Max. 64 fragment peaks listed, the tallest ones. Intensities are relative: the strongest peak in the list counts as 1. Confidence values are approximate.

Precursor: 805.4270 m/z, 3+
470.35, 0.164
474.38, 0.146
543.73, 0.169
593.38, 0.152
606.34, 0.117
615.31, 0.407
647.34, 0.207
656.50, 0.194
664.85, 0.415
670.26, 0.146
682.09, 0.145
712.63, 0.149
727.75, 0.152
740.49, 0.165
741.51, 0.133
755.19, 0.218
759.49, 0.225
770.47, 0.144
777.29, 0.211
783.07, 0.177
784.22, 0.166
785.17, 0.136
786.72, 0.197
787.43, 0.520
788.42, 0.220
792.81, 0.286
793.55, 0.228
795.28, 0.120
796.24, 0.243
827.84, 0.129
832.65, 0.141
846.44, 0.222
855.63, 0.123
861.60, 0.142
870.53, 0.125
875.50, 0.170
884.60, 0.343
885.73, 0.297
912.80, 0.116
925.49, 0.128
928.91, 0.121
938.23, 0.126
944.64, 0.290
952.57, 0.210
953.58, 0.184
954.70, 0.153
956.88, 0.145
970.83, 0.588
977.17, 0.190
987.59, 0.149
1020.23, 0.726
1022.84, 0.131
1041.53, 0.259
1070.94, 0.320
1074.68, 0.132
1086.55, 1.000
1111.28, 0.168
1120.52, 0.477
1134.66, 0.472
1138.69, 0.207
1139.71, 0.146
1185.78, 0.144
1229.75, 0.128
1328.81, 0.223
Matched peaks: 647.34 (y5), 861.60 (y7), 1086.55 (y9), 1185.78 (y10), 987.59 (b10), 1229.75 (b12), 615.31 (b12++), 1328.81 (b13), 664.85 (b13++), 884.60 (b17++), 977.17 (b19++), 1041.53 (b20++), 1134.66 (b21++), 593.38 (b6-H2O or y10++)
Best candidate: RGIANVATGFLEVPQTIGQEWK
Assignment confidence: 90%
Molecular formula: C109H172N30O32; Theoretical neutral mass: 2413.2754 Da; Share of listed intensity explained: 29%; Bond coverage: 8 of 21; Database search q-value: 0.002; Neutral mass: 2413.259 Da; Specificity: one end was not made by the enzyme

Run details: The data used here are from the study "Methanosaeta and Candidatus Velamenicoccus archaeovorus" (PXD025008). The sample: run type: fraction series; organism: Methanosaeta and Candidatus Velamenicoccus archaeovorus (enrichment culture); material: cells; medium: methanogenic medium with limonene as carbon source; fraction: gel slice 10. The proteins were cleaved with trypsin. Measured on LTQ Orbitrap Velos (CID). Low-resolution MS/MS; allow 0.5 m/z on fragment masses.